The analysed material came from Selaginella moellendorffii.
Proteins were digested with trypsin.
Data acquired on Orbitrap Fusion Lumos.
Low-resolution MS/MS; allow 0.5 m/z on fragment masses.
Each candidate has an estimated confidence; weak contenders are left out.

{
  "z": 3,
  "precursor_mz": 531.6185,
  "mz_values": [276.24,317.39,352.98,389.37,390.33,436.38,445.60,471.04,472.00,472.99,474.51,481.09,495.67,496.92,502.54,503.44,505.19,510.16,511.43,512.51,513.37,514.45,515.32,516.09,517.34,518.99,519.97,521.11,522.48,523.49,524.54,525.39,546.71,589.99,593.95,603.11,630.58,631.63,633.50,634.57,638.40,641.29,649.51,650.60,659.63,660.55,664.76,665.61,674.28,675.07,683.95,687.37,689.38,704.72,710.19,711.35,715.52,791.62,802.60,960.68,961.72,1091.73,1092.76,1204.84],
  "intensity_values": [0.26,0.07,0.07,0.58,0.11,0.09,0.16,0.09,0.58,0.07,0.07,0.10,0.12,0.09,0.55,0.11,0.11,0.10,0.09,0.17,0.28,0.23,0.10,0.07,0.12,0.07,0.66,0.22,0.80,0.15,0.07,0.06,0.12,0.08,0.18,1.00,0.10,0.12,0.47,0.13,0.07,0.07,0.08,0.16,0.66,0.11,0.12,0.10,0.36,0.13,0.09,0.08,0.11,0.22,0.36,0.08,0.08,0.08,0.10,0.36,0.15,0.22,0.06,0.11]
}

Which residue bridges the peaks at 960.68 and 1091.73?
Spacing 131.05 -> methionine (M), residue mass 131.04.

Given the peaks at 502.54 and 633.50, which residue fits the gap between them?
The gap comes to 130.96. The residue that fits is methionine (M), residue mass 131.04.

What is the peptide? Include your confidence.
VFSPEEISAMILTR (very high)

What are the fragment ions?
{"b11^2": 603.11, "b12^2": 659.63, "b9-18^2": 472.00, "y3": 389.37, "y4": 502.54, "y5": 633.50, "b9": 960.68, "b13^2": 710.19, "y12^2": 674.28, "y2": 276.24, "y6": 704.72, "b10": 1091.73, "b11-18^2": 593.95, "b8^2": 445.60, "b12-18^2": 650.60, "b9 iso1": 961.72, "y5 iso1": 634.57, "b10^2": 546.71, "y9^2": 517.34, "y4 iso1": 503.44, "b6": 689.38, "b11": 1204.84, "y3 iso1": 390.33, "b7": 802.60, "y11^2": 630.58, "b9^2": 481.09, "b8-18^2": 436.38, "y7": 791.62, "y6^2": 352.98, "b10 iso1": 1092.76}